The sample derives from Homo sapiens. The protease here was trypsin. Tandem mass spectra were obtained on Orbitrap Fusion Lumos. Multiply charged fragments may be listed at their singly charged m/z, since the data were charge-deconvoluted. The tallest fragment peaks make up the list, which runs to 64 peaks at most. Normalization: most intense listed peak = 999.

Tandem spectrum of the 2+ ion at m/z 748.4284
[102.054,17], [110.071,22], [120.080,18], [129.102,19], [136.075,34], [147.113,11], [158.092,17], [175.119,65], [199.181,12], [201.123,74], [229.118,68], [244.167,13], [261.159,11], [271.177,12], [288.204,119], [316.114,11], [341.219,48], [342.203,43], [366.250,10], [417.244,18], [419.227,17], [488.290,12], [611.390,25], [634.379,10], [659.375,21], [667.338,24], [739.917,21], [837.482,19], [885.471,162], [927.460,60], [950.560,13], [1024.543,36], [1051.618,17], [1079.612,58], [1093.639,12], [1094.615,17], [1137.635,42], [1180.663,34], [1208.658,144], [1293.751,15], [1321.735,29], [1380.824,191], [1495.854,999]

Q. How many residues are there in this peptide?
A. The peptide has 12 residues.

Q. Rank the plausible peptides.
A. DILLRPELEELR - firm, 99%

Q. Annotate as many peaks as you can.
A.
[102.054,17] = imm(E), [110.071,22] = ?, [120.080,18] = ?, [129.102,19] = ?, [136.075,34] = ?, [147.113,11] = ?, [158.092,17] = y1-NH3, [175.119,65] = y1, [199.181,12] = ?, [201.123,74] = a2, [229.118,68] = b2, [244.167,13] = ?, [261.159,11] = ?, [271.177,12] = y2-NH3, [288.204,119] = y2, [316.114,11] = ?, [341.219,48] = ?, [342.203,43] = b3, [366.250,10] = ?, [417.244,18] = y3, [419.227,17] = ?, [488.290,12] = ?, [611.390,25] = b5, [634.379,10] = y10²⁺, [659.375,21] = y5, [667.338,24] = ?, [739.917,21] = p-NH3²⁺, [837.482,19] = b7, [885.471,162] = y7, [927.460,60] = ?, [950.560,13] = b8, [1024.543,36] = y8-NH3, [1051.618,17] = a9, [1079.612,58] = b9, [1093.639,12] = ?, [1094.615,17] = ?, [1137.635,42] = y9-NH3, [1180.663,34] = a10, [1208.658,144] = b10, [1293.751,15] = a11, [1321.735,29] = b11, [1380.824,191] = y11, [1495.854,999] = p

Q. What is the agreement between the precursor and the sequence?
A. That is an error of +1.1 ppm, since the calculated m/z is 748.4276.

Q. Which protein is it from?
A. NADH-cytochrome b5 reductase 3 (CYB5R3, P00387), residues 215 to 226.